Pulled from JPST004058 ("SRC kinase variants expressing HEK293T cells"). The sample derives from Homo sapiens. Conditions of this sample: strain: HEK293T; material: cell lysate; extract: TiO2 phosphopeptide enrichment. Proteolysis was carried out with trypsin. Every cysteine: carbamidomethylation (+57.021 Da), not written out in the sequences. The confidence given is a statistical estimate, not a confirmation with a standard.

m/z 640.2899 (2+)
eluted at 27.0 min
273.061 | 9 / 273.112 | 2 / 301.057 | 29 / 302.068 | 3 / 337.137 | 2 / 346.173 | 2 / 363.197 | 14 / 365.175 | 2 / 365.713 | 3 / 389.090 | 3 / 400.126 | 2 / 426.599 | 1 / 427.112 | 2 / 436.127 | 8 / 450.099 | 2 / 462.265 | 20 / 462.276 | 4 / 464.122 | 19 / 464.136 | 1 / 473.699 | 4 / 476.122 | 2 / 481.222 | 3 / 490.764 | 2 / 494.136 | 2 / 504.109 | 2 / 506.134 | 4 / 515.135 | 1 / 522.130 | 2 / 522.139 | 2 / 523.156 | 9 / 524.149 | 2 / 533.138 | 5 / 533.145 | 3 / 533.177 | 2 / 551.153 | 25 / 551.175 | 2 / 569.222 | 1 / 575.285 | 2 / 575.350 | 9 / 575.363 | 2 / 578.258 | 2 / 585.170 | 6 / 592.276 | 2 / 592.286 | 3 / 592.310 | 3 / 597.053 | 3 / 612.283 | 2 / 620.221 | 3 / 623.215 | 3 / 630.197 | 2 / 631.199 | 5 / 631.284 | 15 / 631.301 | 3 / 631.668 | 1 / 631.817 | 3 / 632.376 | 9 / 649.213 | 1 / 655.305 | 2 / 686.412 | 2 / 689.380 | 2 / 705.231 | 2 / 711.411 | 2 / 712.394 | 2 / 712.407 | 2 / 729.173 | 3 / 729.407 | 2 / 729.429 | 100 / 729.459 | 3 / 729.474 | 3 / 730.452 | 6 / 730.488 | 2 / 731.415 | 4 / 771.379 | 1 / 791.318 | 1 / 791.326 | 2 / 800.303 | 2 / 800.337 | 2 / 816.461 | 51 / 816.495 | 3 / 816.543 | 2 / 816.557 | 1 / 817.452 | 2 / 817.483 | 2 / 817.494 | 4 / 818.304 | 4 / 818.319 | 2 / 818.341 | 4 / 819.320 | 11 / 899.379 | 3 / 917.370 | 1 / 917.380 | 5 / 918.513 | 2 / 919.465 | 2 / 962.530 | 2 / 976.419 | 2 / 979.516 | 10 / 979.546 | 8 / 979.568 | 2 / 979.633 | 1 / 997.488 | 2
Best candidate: GY(+79.97)YSPGIVSTR
Confidence: very high
Calculated mass: 1278.5646 Da | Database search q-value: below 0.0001 | Source protein: General transcription factor 3C polypeptide 1 (GTF3C1, Q12789) | Residues: 1650-1660 | Organism: Homo sapiens | Observed mass: 1278.565 Da
Peak identities: 273.061 is a2 | 301.057 is b2 | 346.173 is y3-NH3 | 363.197 is y3 | 436.127 is a3 | 462.265 is y4 | 464.122 is b3 | 523.156 is a4 | 533.145 is b4-H2O | 551.153 is b4 | 575.350 is y5 | 630.197 is b5-H2O | 631.284 is precursor-H2O^2 | 632.376 is y6 | 705.231 is b6 | 711.411 is y7-H2O | 712.394 is y7-NH3 | 729.429 is y7 | 800.303 is b7-H2O | 816.461 is y8 | 818.319 is b7 | 899.379 is b8-H2O | 917.380 is b8 | 979.516 is y9